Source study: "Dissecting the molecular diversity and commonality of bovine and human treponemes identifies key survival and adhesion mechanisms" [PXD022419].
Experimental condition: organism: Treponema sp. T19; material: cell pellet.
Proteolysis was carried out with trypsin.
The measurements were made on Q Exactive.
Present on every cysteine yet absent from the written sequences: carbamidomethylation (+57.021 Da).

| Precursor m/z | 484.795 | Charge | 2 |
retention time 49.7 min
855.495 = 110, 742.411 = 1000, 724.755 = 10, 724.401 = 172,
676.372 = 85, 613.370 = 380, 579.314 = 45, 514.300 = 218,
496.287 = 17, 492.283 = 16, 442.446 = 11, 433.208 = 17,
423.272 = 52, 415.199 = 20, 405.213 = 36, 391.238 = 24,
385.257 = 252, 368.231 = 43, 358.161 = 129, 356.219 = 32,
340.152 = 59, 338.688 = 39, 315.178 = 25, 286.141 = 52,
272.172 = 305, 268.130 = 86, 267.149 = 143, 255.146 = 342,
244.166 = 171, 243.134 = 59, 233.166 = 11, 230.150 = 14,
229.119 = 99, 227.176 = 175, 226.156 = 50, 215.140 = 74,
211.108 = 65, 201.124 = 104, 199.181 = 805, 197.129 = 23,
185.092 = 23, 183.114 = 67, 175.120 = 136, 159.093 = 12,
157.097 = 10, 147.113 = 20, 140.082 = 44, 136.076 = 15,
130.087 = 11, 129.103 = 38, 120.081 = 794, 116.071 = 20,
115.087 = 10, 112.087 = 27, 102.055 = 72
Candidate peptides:
1. LIEVEIPR - firm
Chemical formula: C44H77N11O13 | Calculated monoisotopic mass: 967.5702 Da | Share of listed intensity explained: 70% | Bonds covered: 7 of 7 | Observed mass: 967.575 Da | Order not shown by the fragments: none
Labelled peaks:
102.055,Imm-E
112.087,Imm-R-NH3
175.120,y1
199.181,a2
201.124,internal EV-CO
211.108,internal EV-H2O
215.140,internal IE-CO
227.176,b2
229.119,internal EV
243.134,internal IE
255.146,y2-NH3
272.172,y2
340.152,internal EVE-H2O
356.219,b3
358.161,internal EVE
368.231,y3-NH3
385.257,y3
496.287,y4-H2O
514.300,y4
613.370,y5
724.401,y6-H2O
742.411,y6
855.495,y7